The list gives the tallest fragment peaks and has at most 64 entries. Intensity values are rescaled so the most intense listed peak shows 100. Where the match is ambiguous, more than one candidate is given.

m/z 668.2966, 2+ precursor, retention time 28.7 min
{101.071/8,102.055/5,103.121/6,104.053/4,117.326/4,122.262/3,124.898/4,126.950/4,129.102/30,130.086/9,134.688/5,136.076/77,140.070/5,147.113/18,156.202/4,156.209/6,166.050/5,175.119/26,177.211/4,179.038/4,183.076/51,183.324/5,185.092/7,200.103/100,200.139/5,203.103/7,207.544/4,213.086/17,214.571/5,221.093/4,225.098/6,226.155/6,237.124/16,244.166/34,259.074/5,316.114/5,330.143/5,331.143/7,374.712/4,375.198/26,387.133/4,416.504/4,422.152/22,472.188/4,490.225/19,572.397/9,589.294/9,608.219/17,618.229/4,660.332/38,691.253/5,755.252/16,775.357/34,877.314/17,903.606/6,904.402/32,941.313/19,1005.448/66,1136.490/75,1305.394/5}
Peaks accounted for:
175.119 y1
375.198 y3
490.225 y4
589.294 y5
660.332 y6
775.357 y7
904.402 y8
1005.448 y9
1136.490 y10
200.103 b2
331.143 b3
183.076 b2-17
316.114 internal-EDA
101.071 immonium Q
102.055 immonium E
104.053 immonium M
Best candidate: AQMTEDAVDAER [0.99]
Theoretical neutral mass: 1334.5772 Da
Intensity explained: 53%
Bond coverage: 9 of 11
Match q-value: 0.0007
Cleavage: one end was not made by the enzyme
Order taken from the database: A1-Q2, A10-E11

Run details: The sample material stems from Homo sapiens. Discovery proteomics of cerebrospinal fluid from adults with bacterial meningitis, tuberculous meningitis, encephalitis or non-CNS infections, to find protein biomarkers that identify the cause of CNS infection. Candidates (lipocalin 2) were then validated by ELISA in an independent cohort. Sample details: material: cerebrospinal fluid. Proteins were subjected to digestion with trypsin. For these measurements the instrument was Q Exactive HF.